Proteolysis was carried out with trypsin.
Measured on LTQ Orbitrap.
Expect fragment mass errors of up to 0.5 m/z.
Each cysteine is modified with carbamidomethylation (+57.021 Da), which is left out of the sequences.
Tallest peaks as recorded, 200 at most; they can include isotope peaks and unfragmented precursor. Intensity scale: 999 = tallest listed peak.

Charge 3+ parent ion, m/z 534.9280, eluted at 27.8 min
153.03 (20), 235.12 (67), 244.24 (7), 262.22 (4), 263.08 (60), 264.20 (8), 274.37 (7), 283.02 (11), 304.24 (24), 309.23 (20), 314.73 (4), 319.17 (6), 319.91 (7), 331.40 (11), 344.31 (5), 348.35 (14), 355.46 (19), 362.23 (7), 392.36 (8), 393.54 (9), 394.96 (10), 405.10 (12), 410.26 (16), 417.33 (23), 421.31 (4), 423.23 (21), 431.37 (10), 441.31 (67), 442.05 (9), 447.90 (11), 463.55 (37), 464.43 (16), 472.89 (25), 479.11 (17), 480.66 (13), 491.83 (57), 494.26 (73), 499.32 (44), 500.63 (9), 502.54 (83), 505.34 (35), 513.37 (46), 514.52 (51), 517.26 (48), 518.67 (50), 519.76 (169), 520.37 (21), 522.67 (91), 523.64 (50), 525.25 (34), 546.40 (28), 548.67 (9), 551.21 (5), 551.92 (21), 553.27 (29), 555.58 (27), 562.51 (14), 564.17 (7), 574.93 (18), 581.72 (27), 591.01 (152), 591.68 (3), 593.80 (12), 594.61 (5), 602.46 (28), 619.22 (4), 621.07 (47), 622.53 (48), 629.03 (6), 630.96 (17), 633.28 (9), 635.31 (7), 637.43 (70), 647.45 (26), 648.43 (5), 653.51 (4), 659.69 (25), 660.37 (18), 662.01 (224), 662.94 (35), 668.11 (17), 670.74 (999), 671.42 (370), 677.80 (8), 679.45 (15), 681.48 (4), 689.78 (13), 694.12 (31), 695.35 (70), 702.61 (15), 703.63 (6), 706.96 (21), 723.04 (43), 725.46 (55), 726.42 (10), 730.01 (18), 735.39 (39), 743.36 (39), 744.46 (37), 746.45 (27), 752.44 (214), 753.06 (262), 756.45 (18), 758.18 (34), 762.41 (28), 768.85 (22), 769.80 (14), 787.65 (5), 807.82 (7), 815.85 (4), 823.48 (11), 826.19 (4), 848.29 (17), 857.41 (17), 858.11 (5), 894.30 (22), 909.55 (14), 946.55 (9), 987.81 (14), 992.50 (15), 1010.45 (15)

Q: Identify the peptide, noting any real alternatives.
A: VYCGHEYTVNNLK[Label:13C(6)], probability 0.99

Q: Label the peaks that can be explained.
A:
y1 +K[Label:13C(6)]: 153.03
y4 +NNL: 494.26
y10²⁺: 591.01
y11²⁺ +C: 670.74
y12²⁺ +Y: 752.44
b2 +VY: 263.08
b3 +C: 423.23
b6 +GHE: 746.45
y11-H2O²⁺: 662.01
a2: 235.12

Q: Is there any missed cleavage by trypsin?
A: Zero.

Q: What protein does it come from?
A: Hydroxyacylglutathione hydrolase, mitochondrial (Hagh, Q99KB8), residues 218 to 230.